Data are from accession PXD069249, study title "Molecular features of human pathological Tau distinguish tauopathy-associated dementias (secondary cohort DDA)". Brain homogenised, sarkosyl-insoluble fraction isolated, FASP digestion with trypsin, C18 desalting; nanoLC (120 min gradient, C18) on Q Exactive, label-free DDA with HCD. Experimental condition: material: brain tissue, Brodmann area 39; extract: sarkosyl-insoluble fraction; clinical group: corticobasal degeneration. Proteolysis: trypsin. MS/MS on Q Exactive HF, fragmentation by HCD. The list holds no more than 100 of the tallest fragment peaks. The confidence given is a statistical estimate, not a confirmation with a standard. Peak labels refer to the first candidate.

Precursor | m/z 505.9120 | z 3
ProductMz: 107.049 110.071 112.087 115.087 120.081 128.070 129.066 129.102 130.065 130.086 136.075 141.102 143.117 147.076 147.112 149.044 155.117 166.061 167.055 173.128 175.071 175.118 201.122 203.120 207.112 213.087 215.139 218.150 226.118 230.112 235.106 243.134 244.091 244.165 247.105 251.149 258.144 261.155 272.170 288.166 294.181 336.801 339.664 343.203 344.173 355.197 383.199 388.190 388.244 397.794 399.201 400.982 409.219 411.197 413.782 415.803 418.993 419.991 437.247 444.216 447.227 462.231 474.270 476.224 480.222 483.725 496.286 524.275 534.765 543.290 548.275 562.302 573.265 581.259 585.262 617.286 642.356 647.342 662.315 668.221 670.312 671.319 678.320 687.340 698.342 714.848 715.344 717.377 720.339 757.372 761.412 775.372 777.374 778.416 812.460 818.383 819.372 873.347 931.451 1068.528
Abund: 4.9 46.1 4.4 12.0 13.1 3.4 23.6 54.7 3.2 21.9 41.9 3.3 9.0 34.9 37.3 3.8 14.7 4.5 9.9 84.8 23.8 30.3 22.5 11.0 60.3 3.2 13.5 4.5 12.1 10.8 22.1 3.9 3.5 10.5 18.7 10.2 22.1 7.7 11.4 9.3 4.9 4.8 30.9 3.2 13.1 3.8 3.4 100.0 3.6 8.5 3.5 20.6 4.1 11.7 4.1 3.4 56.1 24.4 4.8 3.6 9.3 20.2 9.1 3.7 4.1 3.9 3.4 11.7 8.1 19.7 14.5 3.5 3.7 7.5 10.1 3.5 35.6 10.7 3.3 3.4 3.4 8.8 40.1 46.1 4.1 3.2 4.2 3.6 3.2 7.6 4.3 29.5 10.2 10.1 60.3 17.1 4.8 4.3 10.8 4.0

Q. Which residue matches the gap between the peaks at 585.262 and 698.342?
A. Between the peaks lies a gap of 113.080, matching leucine or isoleucine (L/I), for which the residue mass is 113.084.

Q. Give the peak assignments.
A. 110.071: imm H, 129.102: y1-18, 130.086: y1-17, 147.076: a2, 147.112: y1, 175.071: b2, 244.091: b3-18, 261.155: y2, 344.173: y6(2+), 411.197: SSVH internal, 437.247: SVHL internal, 444.216: y4-18, 462.231: y4, 534.765: y9(2+), 573.265: y5-17, 585.262: b6, 670.312: y6-17, 687.340: y6, 698.342: b7, 714.848: y13(2+), 715.344: y13(2+)+i, 818.383: y7, 931.451: y8, 1068.528: y9

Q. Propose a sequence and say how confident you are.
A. SSSSVHLMPQSNNK
Confidence: 99%
Another precursor seems to contribute: TVGIVGNQPK (2+), giving 201.122: b2, 244.165: y2, 258.144: b3, 543.290: y5, 642.356: y6, 812.460: y8